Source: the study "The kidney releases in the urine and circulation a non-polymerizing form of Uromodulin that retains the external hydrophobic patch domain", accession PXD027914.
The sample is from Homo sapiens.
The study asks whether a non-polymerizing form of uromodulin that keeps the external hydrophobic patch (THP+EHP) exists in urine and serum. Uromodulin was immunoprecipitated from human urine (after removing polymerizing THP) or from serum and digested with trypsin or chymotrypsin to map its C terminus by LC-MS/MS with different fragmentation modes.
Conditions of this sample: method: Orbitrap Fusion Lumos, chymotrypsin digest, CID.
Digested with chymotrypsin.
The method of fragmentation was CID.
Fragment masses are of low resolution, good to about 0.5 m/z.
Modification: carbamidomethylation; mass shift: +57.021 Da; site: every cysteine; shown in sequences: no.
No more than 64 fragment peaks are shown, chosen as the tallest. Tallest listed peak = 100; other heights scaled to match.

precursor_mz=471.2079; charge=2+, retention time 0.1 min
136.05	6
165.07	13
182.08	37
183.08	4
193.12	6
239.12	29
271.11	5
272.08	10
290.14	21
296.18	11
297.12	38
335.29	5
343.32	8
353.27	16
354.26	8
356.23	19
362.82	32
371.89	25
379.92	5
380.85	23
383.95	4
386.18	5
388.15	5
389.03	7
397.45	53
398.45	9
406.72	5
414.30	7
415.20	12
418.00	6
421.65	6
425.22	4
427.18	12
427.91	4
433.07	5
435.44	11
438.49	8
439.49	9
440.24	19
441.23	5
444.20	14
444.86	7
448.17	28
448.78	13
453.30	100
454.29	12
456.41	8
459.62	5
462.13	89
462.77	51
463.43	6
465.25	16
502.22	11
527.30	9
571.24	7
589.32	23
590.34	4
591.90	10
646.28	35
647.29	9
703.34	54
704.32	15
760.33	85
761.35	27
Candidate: GGRGSSSGGGY (0.99)
PTMs: none; Molecular formula: C36H56N14O16; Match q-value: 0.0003; Protein: Keratin, type II cytoskeletal 2 epidermal (KRT2, P35908); Protein positions: 522-532; Species: Homo sapiens
Identified fragments: y1 = 182.08; y2 = 239.12; y3 = 296.18; y4 = 353.27; y5 = 440.24; y6 = 527.30; y9^2 = 414.30; b3 = 271.11; b5 = 415.20; b6 = 502.22; b7 = 589.32; b8 = 646.28; b9 = 703.34; b10 = 760.33; b10^2 = 380.85; b7-H2O = 571.24; p-H2O^2 = 462.13; imm(Y) = 136.05; y5+i = 441.23; b7+i = 590.34; b8+i = 647.29; b9+i = 704.32; b10+i = 761.35